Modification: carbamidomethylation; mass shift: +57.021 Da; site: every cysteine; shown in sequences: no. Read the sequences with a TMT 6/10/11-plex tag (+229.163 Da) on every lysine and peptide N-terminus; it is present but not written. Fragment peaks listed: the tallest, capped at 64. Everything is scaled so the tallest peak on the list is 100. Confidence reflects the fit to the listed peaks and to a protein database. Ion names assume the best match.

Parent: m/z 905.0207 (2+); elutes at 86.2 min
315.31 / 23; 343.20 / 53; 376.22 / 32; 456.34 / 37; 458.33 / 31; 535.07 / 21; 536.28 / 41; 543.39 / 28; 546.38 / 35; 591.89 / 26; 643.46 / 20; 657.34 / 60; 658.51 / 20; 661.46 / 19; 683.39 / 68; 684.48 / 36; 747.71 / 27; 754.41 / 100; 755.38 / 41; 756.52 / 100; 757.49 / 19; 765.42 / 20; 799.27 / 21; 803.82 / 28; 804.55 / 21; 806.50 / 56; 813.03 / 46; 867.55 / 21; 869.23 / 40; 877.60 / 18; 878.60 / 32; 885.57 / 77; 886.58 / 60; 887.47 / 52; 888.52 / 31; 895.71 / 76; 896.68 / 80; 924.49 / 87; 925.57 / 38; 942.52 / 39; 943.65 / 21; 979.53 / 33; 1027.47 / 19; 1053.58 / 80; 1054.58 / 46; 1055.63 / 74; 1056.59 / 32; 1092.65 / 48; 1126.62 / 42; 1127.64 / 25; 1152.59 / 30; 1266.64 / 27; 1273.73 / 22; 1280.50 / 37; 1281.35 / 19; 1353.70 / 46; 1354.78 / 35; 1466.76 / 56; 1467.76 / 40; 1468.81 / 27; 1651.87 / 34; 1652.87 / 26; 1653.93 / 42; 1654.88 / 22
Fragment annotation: y1 +K (376.22) | y2 +C (536.28) | y3 +F (683.39) | y4 +A (754.41) | y6 +GI (924.49) | y7 +E (1053.58) | y8 +V (1152.59) | y9 +N (1266.64) | y10 +S (1353.70) | y11 +L (1466.76) | b1 +I (343.20) | b2 +L (456.34) | b3 +S (543.39) | b4 +N (657.34) | b5 +V (756.52) | b6 +E (885.57) | b7 +G (942.52) | b8 +I (1055.63) | b9 +A (1126.62) | b10 +F (1273.73) | a1 (315.31) | y5 or b6-H2O (867.55) | b4 iso1 (658.51) | y3 iso1 (684.48) | y4 iso1 (755.38) | b5 iso1 (757.49) | y6 iso1 (925.57) | b7 iso1 (943.65) | y7 iso1 (1054.58) | b8 iso1 (1056.59) | b9 iso1 (1127.64) | y10 iso1 (1354.78) | y11 iso1 (1467.76)
Top hit: ILSNVEGIAFCK
Match probability: 99%
Mods: only the fixed ones | Calculated monoisotopic mass: 1808.0272 Da | Precursor mass error: -0.2 ppm | Bond coverage: 11 of 11 | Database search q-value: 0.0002 | From protein: PhoH-like protein (Synpcc7942_1775, Q31MB4) | Position in protein: 281-292 | Protein's organism: Synechococcus elongatus

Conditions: Taxonomy: Synechococcus elongatus PCC 7942 = FACHB-805. Pellet and supernatant proteins chloroform-methanol extracted, trypsin digested, TMT labelled and fractionated; nano C18 Reprosil column, 180 min ACN gradient, Orbitrap Fusion Lumos DDA top20 HCD. Sample details: strain: PCC 7942; time: dusk; extract: insoluble pellet fraction. The sample was digested using trypsin. Acquisition details: instrument Orbitrap Fusion Lumos, fragmentation CID. Low-resolution MS/MS; allow 0.5 m/z on fragment masses.